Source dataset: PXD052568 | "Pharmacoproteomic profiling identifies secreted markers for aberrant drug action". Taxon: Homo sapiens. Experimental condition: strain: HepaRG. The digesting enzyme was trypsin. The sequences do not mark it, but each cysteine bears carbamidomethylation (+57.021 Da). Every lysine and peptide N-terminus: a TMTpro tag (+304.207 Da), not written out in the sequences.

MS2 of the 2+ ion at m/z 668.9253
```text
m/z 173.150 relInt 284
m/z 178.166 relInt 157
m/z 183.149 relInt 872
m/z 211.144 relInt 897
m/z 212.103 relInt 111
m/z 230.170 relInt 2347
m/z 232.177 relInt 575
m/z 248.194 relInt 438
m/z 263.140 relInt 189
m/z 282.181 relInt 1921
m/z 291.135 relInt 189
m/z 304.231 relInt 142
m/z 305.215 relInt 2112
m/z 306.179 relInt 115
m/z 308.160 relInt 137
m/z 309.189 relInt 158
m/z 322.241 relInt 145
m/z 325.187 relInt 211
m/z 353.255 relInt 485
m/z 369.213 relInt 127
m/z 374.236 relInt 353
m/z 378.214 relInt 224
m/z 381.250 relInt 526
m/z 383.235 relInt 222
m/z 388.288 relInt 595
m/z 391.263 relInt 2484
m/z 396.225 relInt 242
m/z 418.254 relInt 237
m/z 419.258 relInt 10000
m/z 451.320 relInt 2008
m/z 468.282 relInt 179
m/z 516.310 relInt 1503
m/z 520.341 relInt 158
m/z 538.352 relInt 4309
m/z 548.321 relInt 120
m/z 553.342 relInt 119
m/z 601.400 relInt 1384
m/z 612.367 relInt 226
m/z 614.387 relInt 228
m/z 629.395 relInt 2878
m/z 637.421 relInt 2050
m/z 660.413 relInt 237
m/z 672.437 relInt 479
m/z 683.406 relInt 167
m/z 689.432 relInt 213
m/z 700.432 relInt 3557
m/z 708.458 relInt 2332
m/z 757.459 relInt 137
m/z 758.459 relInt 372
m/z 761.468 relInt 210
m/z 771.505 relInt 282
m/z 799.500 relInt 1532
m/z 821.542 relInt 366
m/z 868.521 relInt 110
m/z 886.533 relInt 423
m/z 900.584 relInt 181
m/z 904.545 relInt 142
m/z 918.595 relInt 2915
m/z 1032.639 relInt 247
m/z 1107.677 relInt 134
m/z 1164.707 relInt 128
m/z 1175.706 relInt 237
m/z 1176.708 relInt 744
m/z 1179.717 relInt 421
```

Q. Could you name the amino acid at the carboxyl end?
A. Lysine [K].

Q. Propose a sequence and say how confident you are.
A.
1. NPLAVSK (firm, 99%)

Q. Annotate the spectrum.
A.
  451.32 y1
  538.35 y2
  637.42 y3
  708.46 y4
  821.54 y5
  918.60 y6
  419.26 b1
  516.31 b2
  629.40 b3
  700.43 b4
  799.50 b5
  886.53 b6
  520.34 y2-H2O
  900.58 y6-H2O
  612.37 b3-NH3
  683.41 b4-NH3
  868.52 b6-H2O
  391.26 a1
  601.40 a3
  672.44 a4
  771.51 a5
  660.41 precursor-NH3++
  183.15 int PL-CO
  211.14 int PL
  282.18 int PLA
  381.25 int PLAV
  468.28 int PLAVS
  305.22 whole tag

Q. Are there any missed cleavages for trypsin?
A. None.

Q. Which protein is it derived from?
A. 2-Hydroxyacid oxidase 1 (HAO1, Q9UJM8), residues 363 to 369.

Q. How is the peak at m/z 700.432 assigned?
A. The peak at m/z 700.432 is b4: the first 4 residues (NPLA), charge 1+.

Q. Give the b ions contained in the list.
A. b1, b2, b3, b4, b5 and b6.